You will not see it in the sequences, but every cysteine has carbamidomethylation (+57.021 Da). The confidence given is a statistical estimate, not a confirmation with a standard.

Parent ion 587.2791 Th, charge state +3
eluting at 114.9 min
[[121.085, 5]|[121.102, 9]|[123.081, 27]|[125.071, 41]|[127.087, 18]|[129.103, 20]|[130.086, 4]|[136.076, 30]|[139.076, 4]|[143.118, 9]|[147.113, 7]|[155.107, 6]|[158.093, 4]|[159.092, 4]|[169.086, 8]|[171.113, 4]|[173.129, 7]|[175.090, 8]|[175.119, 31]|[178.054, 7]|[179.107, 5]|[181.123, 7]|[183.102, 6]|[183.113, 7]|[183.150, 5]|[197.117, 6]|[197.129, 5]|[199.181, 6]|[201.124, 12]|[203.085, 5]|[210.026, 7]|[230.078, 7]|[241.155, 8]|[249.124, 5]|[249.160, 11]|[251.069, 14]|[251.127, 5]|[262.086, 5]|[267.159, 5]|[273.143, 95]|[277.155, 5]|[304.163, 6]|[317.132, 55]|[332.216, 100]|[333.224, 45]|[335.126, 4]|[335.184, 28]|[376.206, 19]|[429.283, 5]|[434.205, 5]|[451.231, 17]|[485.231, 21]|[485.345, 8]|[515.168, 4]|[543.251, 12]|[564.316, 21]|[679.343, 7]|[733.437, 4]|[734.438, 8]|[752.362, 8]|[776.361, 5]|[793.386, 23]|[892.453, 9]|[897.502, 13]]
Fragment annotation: no assignments
Best match: no peptide assigned
Observed mass: 1758.815 Da

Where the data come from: Proteolysis: trypsin. The fragmentation method was HCD, and the measurements were made on Q Exactive.